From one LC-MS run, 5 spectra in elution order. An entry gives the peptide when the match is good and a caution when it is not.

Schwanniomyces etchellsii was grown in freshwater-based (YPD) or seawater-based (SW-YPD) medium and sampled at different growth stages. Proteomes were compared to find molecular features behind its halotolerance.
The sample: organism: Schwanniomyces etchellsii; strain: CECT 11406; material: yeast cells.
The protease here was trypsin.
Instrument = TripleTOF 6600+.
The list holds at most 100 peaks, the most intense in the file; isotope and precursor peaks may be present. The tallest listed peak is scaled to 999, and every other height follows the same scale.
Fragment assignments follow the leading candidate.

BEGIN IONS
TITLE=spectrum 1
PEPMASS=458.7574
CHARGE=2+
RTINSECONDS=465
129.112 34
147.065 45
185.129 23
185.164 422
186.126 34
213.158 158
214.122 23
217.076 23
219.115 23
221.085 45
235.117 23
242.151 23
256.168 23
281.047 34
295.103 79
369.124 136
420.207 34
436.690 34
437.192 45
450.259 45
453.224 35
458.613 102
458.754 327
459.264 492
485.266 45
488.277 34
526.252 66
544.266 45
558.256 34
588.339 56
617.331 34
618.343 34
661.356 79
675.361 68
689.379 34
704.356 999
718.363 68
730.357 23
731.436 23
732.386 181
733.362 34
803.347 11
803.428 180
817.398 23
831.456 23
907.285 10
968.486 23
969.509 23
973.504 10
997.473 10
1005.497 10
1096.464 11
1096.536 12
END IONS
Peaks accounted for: 420.207 -> y4 | 661.356 -> y6 +LQ | 732.386 -> y7 +A | 803.428 -> y8 +A | 185.129 -> b2 +LA | 256.168 -> b3 +A
Possible peptides:
1. LAALQSDAK: 55%
Neutral mass: 915.500 Da

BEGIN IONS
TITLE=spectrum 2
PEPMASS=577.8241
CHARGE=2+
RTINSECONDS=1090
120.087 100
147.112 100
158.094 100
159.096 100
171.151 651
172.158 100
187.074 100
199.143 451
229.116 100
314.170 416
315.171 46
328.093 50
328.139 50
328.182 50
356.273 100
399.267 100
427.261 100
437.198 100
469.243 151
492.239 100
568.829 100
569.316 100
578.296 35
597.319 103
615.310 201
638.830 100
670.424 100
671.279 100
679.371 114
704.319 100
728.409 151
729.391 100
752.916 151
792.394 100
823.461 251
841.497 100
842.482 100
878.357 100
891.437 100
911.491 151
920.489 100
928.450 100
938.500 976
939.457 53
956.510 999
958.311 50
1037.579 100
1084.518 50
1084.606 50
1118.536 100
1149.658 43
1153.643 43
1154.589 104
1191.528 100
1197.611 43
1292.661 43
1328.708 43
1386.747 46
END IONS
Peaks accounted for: no assignments
Possible peptides: no peptide assigned
Neutral mass: 1153.634 Da

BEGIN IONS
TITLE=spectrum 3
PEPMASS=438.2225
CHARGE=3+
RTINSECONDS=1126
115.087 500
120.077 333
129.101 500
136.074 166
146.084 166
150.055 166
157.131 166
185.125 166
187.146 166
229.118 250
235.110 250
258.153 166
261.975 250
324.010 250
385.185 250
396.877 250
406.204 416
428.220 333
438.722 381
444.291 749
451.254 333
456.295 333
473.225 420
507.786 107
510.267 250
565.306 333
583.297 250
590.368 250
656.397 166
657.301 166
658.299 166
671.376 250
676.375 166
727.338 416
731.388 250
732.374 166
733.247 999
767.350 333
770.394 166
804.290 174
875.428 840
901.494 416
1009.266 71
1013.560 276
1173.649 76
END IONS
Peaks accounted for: no assignments
Possible peptides: unassigned
Neutral mass: 1311.646 Da

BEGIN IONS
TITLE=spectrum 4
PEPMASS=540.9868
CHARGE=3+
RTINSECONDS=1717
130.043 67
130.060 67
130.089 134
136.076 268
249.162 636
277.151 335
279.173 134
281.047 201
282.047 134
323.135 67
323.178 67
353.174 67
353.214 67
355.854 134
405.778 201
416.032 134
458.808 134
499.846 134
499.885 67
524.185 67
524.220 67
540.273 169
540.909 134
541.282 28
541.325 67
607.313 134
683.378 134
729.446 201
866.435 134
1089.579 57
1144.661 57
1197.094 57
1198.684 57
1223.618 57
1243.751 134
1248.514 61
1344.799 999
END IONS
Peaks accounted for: 1243.751 -> y10 | 1344.799 -> y11 +T | 729.446 -> y12(2+) +I | 277.151 -> b2 +YI | 279.173 -> y4-NH3(2+) | 249.162 -> a2 | 136.076 -> immonium Y
Possible peptides:
1. YITVATLREWLKK: 45%
Neutral mass: 1619.939 Da

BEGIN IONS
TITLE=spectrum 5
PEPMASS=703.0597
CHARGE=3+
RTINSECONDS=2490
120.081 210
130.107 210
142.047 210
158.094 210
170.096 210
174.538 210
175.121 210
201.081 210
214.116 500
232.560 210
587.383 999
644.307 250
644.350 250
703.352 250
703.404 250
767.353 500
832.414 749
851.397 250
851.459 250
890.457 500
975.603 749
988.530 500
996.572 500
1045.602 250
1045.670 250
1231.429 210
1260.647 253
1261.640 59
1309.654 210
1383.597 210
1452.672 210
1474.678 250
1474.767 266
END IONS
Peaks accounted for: 175.121 -> y1 +R | 587.383 -> y5 | 975.603 -> y8 +QLF | 1260.647 -> b11 | 158.094 -> y1-NH3 | 1045.602 -> y9-NH3 | 120.081 -> immonium F | 1261.640 -> b11 isotope
Possible peptides:
1. RVQDSFVNVSQLFSILVR: 40%
Neutral mass: 2106.157 Da